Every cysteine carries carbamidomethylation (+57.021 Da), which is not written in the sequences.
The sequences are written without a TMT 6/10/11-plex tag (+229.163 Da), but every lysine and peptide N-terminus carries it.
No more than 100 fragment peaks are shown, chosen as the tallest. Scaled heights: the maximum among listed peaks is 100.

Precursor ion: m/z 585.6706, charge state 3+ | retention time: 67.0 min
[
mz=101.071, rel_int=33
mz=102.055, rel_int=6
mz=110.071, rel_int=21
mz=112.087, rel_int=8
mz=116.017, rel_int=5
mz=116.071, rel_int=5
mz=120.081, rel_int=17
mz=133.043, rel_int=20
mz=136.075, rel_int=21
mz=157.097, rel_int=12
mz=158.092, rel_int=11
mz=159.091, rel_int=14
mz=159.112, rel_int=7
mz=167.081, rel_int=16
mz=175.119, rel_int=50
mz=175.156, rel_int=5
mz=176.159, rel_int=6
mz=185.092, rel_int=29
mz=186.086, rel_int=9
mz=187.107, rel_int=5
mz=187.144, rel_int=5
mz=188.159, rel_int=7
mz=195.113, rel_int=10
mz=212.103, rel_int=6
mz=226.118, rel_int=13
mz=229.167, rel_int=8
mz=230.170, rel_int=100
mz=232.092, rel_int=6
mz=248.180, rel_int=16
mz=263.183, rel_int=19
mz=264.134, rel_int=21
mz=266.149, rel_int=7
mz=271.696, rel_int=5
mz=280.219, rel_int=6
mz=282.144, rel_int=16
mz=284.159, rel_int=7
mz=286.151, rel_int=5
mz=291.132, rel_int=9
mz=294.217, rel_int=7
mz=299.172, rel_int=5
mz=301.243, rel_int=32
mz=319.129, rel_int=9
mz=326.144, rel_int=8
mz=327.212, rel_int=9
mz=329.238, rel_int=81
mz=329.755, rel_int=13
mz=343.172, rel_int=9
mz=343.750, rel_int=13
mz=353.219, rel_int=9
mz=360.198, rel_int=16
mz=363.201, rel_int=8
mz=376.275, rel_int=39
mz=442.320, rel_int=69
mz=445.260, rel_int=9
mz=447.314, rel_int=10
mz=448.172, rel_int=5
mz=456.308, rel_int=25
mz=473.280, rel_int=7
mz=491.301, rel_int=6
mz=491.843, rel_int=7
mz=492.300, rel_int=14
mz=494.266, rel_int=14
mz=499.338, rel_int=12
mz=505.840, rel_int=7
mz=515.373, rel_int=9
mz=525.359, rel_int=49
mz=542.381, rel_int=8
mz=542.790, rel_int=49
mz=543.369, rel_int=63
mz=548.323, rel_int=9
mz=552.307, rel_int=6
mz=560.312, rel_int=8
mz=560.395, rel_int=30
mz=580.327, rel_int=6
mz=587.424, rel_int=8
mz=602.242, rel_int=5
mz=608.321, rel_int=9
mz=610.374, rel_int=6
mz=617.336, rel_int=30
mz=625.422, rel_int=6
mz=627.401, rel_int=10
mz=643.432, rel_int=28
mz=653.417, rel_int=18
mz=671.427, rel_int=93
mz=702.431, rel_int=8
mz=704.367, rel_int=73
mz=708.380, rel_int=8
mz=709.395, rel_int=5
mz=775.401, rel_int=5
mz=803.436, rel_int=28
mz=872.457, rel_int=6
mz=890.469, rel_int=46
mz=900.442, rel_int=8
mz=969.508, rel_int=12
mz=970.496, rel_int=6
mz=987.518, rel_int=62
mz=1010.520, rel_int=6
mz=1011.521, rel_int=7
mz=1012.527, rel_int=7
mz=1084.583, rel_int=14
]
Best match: VLTQPPSVSGSLGQR (0.99)
Explained intensity: 67% | Cleavages seen: 13 of 14 | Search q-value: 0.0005 | Observed mass: 1753.990 Da
Labelled peaks:
* 101.071 = imm. Q
* 112.087 = imm. R-17
* 157.097 = internal-PS-28
* 158.092 = y1-17
* 159.112 = internal-SV-28
* 167.081 = internal-PS-18
* 175.119 = y1
* 185.092 = internal-PS
* 186.086 = internal-GQ
* 187.107 = internal-SV
* 195.113 = internal-PP
* 226.118 = internal-QP
* 230.170 = intact tag
* 232.092 = internal-SGS
* 264.134 = internal-PPS-18
* 266.149 = internal-PSV-18
* 282.144 = internal-PPS
* 284.159 = internal-PSV
* 286.151 = y2-17
* 299.172 = internal-LGQ
* 301.243 = a1
* 329.238 = b1
* 343.172 = y3-17
* 360.198 = y3
* 442.320 = b2
* 473.280 = y4
* 494.266 = y10^2+
* 515.373 = a3
* 525.359 = b3-18
* 542.790 = y11^2+
* 543.369 = b3
* 560.312 = y5
* 617.336 = y6
* 643.432 = a4
* 653.417 = b4-18
* 671.427 = b4
* 704.367 = y7
* 803.436 = y8
* 872.457 = y9-18
* 890.469 = y9
* 969.508 = y10-18
* 970.496 = y10-17
* 987.518 = y10

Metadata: Sampled organism(s): Bos taurus. Conditions of this sample: strain: Holstein; material: blood plasma. The protease here was trypsin. For these measurements the instrument was Q Exactive Plus.